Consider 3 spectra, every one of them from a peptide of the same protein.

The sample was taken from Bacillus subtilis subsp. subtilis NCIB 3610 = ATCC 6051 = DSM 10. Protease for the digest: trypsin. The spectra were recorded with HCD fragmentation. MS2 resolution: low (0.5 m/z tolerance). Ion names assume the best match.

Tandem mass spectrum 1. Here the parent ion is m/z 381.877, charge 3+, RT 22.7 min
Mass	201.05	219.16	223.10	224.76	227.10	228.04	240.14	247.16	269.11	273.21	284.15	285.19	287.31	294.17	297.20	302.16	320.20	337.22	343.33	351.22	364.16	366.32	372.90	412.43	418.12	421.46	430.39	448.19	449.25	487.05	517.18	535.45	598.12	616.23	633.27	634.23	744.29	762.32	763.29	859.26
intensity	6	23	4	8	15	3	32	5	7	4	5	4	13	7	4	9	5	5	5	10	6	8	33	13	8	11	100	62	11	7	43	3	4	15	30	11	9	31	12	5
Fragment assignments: 430.39 -> y8^2, 448.19 -> y4, 372.90 -> y7-H2O^2, 762.32 -> y7, 633.27 -> y6, 287.31 -> y8^3, 763.29 -> y7 isotope, 634.23 -> y6 isotope, 449.25 -> y4 isotope, 351.22 -> y3, 224.76 -> y4^2, 294.17 -> y2, 364.16 -> b4-H2O, 247.16 -> b5-H2O^2, 859.26 -> y8
Rank 1: GNLPEGKPGFK
Assignment confidence: 99%

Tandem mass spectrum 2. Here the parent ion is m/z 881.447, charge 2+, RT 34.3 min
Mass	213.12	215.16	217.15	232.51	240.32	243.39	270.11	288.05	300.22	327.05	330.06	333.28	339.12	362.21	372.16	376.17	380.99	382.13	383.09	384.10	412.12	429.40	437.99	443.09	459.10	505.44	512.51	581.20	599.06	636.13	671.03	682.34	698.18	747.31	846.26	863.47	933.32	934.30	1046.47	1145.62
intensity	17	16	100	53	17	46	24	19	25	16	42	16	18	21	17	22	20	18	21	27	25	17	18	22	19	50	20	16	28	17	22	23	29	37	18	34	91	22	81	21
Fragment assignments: 217.15 -> b2, 933.32 -> y9, 1046.47 -> y10, 505.44 -> y5, 330.06 -> b3, 747.31 -> y7, 698.18 -> b7-H2O, 599.06 -> b6-H2O, 376.17 -> y4, 934.30 -> y9 isotope, 1145.62 -> y11, 459.10 -> b4, 288.05 -> y3-NH3, 846.26 -> y8
Rank 1: SEIEGTVISVNQEAASK
Assignment confidence: 99%

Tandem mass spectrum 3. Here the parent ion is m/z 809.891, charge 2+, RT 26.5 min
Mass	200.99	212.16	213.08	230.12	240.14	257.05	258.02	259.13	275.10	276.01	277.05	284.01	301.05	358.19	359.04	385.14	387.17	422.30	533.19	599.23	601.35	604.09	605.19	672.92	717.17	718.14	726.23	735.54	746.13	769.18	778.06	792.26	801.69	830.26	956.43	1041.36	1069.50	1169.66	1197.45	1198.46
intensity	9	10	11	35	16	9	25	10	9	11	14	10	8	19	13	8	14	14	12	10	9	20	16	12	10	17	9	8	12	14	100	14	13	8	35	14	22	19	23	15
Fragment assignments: 956.43 -> b8, 1197.45 -> b10, 1069.50 -> b9, 1198.46 -> b10 isotope, 792.26 -> y6, 422.30 -> y3, 801.69 -> prec-NH3^2, 533.19 -> y4-NH3, 672.92 -> b11^2, 257.05 -> y2-H2O, 275.10 -> y2, 726.23 -> b6
Rank 1: (-17.03)-QIESERTELQM(+15.99)QK
Assignment confidence: 99%

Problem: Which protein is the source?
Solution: Putative efflux system component YknX (yknX, O31710).

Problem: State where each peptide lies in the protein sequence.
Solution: QIESERTELQMQK (146-158), SEIEGTVISVNQEAASK (186-202), GNLPEGKPGFK (287-297).

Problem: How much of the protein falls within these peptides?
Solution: That is 41 of 377 residues, so 11%.